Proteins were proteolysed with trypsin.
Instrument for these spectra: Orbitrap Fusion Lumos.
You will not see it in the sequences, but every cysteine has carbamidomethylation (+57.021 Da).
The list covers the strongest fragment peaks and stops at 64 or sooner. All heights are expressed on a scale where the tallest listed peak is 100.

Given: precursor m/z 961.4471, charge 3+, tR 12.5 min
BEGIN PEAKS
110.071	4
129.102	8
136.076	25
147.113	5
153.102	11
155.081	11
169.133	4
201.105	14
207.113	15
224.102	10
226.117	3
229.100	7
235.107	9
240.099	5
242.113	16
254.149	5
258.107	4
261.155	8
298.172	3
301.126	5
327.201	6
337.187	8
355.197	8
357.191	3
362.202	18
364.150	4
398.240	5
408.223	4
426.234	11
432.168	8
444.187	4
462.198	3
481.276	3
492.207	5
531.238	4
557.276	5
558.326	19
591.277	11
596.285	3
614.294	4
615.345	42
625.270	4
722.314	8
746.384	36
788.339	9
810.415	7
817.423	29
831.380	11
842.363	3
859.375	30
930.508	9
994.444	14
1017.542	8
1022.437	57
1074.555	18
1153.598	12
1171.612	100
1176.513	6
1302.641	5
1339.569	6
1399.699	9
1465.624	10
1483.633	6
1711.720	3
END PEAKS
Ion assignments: y1 +K at 147.113 | y2 +N at 261.155 | y3 +T at 362.202 | y5 +PV at 558.326 | y6 +G at 615.345 | y7 +M at 746.384 | y8 +A at 817.423 | y9 +L at 930.508 | y10 +S at 1017.542 | y11 +G at 1074.555 | y12 +P at 1171.612 | y13 +M at 1302.641 | y14 +P at 1399.699 | b2 +AY at 235.107 | b3 +E at 364.150 | b4 +Q at 492.207 | b5 +V at 591.277 | b6 +M at 722.314 | b7 +H at 859.375 | b8 +Y at 1022.437 | b10 +PG at 1176.513 | b11 +Y at 1339.569 | b13 +GS at 1483.633 | b15 +PM at 1711.720 | y1-H2O at 129.102 | y12-H2O at 1153.598 | b13-H2O at 1465.624 | a2 at 207.113 | a7 at 831.380 | a8 at 994.444 | internal PG at 155.081 | internal PM-CO at 201.105 | internal GSP-H2O at 224.102 | internal PM at 229.100 | internal EQ-H2O at 240.099 | internal GSP at 242.113 | internal GPV at 254.149 | internal EQ at 258.107 | internal PGSL at 355.197 | internal PGSLA at 426.234 | internal MHY at 432.168 | internal PGYGS at 462.198 | internal VMHY at 531.238 | internal PGSLAM at 557.276 | immonium H at 110.071 | immonium Y at 136.076
First choice: AYEQVMHYPGYGSPMPGSLAMGPVTNK [0.99]
Chemical formula: C128H192N32O38S3
Theoretical neutral mass: 2881.3237 Da
Share of listed intensity explained: 88%
Bond coverage: 22 of 26
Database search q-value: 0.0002
Measured neutral mass: 2881.319 Da
Stretches of unproven order: A1-Y2, P9-G10, G12-S13, P23-V24